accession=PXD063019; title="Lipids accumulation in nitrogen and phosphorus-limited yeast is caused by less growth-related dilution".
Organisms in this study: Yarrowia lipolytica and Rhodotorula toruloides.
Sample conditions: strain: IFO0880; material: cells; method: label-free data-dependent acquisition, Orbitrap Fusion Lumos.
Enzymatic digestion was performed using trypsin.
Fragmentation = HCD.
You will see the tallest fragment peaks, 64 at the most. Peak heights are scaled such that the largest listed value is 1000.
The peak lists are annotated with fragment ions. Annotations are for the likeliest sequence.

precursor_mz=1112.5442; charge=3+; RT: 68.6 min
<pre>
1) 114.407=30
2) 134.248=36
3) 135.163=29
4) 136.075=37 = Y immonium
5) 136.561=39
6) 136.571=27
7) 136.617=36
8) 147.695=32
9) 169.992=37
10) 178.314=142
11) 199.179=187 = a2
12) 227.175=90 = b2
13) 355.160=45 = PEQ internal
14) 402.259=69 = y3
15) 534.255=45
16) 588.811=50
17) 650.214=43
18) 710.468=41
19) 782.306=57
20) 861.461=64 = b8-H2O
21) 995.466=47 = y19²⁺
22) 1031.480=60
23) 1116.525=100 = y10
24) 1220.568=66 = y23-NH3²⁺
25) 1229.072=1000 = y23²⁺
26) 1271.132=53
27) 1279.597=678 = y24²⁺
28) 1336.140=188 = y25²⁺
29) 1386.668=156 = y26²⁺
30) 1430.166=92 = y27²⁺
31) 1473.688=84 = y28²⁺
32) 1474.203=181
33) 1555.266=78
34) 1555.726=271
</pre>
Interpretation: LIYSSTLTPEQIAAGETEDTVAAQEEADARR (90%)
Modified residues: none
Calculated monoisotopic mass: 3334.6165 Da
Precursor error: -1.7 ppm
Backbone bonds with an ion: 10 of 30
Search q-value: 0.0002
Measured neutral mass: 3334.611 Da